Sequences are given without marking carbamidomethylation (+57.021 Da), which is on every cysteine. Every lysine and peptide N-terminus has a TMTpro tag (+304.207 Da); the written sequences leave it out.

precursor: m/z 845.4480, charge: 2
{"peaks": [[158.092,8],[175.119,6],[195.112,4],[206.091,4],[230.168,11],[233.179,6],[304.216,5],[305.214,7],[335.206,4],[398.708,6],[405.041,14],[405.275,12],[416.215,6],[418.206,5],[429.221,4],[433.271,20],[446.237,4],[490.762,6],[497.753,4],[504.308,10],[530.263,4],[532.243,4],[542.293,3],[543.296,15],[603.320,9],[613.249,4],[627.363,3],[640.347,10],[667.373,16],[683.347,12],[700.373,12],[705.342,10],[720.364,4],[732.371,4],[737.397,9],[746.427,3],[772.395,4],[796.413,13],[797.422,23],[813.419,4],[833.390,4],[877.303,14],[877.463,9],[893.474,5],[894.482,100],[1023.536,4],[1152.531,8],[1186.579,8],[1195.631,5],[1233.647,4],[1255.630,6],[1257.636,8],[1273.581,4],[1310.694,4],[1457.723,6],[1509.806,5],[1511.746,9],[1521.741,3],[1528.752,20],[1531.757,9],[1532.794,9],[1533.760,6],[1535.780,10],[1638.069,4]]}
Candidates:
1. QAYEPPPPPAYR: high, 99%
Modified residues: only the fixed ones
Matched intensity: 50%
Bond coverage: 8 of 11
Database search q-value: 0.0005
From protein: Thyroid receptor-interacting protein 6 (TRIP6, Q15654)
Taxon: Homo sapiens
Order taken from the database: P8-Y11
Fragment assignments: 175.119 = y_1+, 603.320 = y_5+, 700.373 = y_6+, 797.422 = y_7+, 894.482 = y_8+, 1023.536 = y_9+, 1186.579 = y_10+, 1257.636 = y_11+, 433.271 = b_1+, 504.308 = b_2+, 667.373 = b_3+, 796.413 = b_4+, 893.474 = b_5+, 158.092 = y_1-NH3+, 683.347 = y_6-NH3+, 877.463 = y_8-NH3+, 405.275 = a_1+, 195.112 = int PP, 305.214 = whole tag

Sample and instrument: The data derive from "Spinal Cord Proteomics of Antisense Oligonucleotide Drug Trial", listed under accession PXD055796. The sample under study is from Homo sapiens. Recorded for this sample: run type: fraction series; material: spinal cord tissue; extract: high-pH reversed-phase peptide fraction; fraction: 60. The protease used was trypsin. Instrument used: Orbitrap Astral. Fragmentation used: HCD.